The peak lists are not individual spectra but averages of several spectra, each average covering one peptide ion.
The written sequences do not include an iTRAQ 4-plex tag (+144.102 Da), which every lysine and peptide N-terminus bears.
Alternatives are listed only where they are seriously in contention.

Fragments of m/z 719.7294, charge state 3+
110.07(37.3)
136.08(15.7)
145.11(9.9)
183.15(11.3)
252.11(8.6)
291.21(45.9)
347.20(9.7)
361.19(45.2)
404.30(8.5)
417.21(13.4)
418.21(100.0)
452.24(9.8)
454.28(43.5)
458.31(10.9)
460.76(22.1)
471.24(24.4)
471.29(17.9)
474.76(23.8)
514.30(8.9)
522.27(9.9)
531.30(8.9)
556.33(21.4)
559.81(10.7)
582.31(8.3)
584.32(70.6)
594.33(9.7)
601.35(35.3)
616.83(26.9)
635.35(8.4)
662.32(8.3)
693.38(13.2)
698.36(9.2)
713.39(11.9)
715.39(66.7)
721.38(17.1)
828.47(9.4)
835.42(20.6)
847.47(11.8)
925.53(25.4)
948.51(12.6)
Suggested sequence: YYLHNIIGNPINFYK, 99%
Chemical formula: C99[13C]6H153N23[15N]2O24
Calculated monoisotopic mass: 2156.1662 Da
Intensity explained: 81%
Assignments: y1 291.21; y2 454.28; y3 601.35; y4 715.39; y5 828.47; y6 925.53; b2 471.24; b3 584.32; b4 721.38; b4²⁺ 361.19; b5 835.42; b5²⁺ 418.21; b6 948.51; b6²⁺ 474.76; b7²⁺ 531.30; b8²⁺ 559.81; b9²⁺ 616.83; y4-NH3 698.36; b11-NH3²⁺ 713.39; a3 556.33; a4 693.38; int. HN 252.11; immonium H 110.07; immonium Y 136.08; cleaved tag 145.11

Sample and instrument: The material is from Plasmodium falciparum. Fragmented by HCD.